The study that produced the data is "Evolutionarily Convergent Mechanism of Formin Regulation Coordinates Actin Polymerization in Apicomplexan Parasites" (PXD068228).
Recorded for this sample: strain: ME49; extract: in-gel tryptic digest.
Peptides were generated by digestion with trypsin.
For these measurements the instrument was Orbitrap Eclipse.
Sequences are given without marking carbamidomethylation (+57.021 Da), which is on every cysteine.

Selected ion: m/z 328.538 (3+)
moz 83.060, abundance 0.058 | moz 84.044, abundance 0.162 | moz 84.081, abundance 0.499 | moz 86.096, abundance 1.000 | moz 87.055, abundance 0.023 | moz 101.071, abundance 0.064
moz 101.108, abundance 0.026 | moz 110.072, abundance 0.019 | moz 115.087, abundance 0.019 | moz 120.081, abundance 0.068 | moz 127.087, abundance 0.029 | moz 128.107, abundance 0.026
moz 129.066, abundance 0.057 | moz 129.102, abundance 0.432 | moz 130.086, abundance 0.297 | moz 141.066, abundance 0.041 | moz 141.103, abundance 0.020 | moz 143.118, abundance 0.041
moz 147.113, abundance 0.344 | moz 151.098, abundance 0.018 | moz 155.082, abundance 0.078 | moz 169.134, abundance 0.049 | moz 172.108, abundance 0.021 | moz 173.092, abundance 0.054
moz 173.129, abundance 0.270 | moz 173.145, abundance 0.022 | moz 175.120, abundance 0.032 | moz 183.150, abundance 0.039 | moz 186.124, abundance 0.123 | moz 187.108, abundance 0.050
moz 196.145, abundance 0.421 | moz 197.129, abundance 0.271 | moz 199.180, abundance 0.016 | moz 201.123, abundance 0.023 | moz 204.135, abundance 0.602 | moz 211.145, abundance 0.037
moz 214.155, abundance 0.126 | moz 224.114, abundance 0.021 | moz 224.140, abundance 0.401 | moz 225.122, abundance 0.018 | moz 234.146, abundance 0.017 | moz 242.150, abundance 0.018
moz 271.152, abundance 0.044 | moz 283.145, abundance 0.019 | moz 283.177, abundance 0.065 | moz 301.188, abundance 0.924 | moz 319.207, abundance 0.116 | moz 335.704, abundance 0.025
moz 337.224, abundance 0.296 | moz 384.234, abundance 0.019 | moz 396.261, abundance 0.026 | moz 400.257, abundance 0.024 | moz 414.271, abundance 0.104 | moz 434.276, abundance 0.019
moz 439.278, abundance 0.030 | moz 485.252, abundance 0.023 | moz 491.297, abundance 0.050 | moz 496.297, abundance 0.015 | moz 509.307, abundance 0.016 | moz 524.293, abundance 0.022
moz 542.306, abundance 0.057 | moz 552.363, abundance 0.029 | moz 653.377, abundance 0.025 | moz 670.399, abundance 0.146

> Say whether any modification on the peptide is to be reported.
None to report.

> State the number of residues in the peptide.
Peptide length = 10 residues.

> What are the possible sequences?
1. SLLGGRPVGK: 0.98

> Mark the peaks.
84.081 (Imm-K-NH3); 86.096 (Imm-L/I); 101.108 (Imm-K); 129.102 (y1-H2O); 130.086 (y1-NH3); 147.113 (y1); 173.129 (a2); 186.124 (y2-H2O); 187.108 (y2-NH3); 201.123 (b2); 204.135 (y2); 224.140 (y7³⁺); 271.152 (internal GGR); 335.704 (y7²⁺); 384.234 (internal LGGR); 400.257 (y4); 653.377 (y7-NH3); 670.399 (y7)